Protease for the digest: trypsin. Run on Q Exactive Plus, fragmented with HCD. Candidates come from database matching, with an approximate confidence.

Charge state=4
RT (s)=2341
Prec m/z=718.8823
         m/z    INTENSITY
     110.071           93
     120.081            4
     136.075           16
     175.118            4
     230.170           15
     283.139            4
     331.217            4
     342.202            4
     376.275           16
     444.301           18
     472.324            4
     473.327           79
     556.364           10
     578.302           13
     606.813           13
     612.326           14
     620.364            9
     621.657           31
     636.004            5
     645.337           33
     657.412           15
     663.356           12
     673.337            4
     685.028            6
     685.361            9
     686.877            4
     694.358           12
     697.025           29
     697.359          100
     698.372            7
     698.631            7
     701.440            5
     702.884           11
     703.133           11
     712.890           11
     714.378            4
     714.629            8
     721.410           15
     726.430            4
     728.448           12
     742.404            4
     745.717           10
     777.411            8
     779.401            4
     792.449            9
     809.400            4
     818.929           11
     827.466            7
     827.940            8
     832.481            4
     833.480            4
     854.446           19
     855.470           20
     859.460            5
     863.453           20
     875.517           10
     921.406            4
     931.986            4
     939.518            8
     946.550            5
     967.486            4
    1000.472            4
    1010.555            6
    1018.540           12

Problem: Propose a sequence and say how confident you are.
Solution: (tmt)-TIPGQEYHGLVETAHAFATM(ox)PK(tmt)
Estimated confidence: 0.99
Alternatives: none close

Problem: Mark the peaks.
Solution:
| m/z | ion |
|---|---|
| 376.275 | y1 +K(tmt) |
| 473.327 | y2 +P |
| 620.364 | y3 +M(ox) |
| 721.410 | y4 +T |
| 792.449 | y5 +A |
| 939.518 | y6 +F |
| 1010.555 | y7 +A |
| 859.460 | y14^2 |
| 331.217 | b1 +(tmt)-T |
| 444.301 | b2 +I |
| 726.430 | b5 +PGQ |
| 855.470 | b6 +E |
| 1018.540 | b7 +Y |
| 578.302 | b8^2 +H |
| 606.813 | b9^2 +G |
| 663.356 | b10^2 +L |
| 712.890 | b11^2 +V |
| 777.411 | b12^2 +E |
| 827.940 | b13^2 +T |
| 863.453 | b14^2 +A |
| 931.986 | b15^2 +H |
| 621.657 | b15^3 |
| 645.337 | b16^3 +A |
| 694.358 | b17^3 +F |
| 556.364 | y3-64 |
| 657.412 | y4-64 |
| 728.448 | y5-64 |
| 875.517 | y6-64 |
| 946.550 | y7-64 |
| 827.466 | y14-64^2 |
| 818.929 | b13-18^2 |
| 854.446 | b14-18^2 |
| 702.884 | precursor-64^4 |
| 714.378 | precursor-18^4 |
| 714.629 | precursor-17^4 |
| 283.139 | int PGQ |
| 342.202 | int LVE |
| 110.071 | immonium H |
| 120.081 | immonium F |
| 136.075 | immonium Y |
| 230.170 | cleaved tag |
| 703.133 | precursor-64^4 13C |

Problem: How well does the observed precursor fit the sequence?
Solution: We calculate m/z 718.8822, so the error is +0.2 ppm.

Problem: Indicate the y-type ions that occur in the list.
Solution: y1, y2, y3, y4, y5, y6, y7 and y14.

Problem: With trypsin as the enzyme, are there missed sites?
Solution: None present.